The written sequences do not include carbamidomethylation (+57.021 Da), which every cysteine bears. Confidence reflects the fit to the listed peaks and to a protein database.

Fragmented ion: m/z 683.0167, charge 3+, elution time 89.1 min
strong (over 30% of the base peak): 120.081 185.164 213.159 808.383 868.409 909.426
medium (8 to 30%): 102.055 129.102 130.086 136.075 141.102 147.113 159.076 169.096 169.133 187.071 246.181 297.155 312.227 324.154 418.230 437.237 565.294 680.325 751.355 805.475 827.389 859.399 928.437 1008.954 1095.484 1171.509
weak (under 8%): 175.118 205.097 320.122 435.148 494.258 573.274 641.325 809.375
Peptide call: VIVPPELGFGETGADFGDVK
How sure: confident, 99%
Mods: none; Molecular formula: C94H143N21O30; Calculated mass: 2046.0310 Da; Mass error: -1.3 ppm; Intensity explained: 84%; Cleavages seen: 12 of 19; From protein: peptidylprolyl isomerase (AXG93_339s1000, A0A176WBT0); Location: 249-268; Protein's organism: Marchantia polymorpha; Measured neutral mass: 2046.028 Da
Annotation: 102.055 (immonium E) | 120.081 (immonium F) | 129.102 (y1-H2O) | 130.086 (y1-NH3) | 147.113 (y1) | 159.076 (internal TG) | 185.164 (a2) | 187.071 (internal GE) | 205.097 (internal GF) | 213.159 (b2) | 246.181 (y2) | 312.227 (b3) | 320.122 (internal DFG) | 324.154 (internal PPE) | 418.230 (y4) | 435.148 (internal DFGD) | 437.237 (internal PPEL) | 494.258 (internal PPELG) | 565.294 (y5) | 641.325 (internal PPELGF) | 680.325 (y6) | 751.355 (y7) | 805.475 (b8) | 808.383 (y8) | 859.399 (y17-H2O^2+) | 868.409 (y17^2+) | 909.426 (y9) | 1095.484 (y11)

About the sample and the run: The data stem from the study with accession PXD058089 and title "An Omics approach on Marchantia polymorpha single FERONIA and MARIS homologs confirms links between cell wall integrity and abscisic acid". The origin of the sample is Marchantia polymorpha. Recorded for this sample: run type: fraction series; material: thallus with rhizoids; pooled conditions: Tak-1, Tak-2, Mpfer-1, Mpmri-1; extract: strong cation exchange fractionation; fraction: SCX fraction 6. The sample was digested using trypsin. Run on Q Exactive Plus, fragmented with HCD.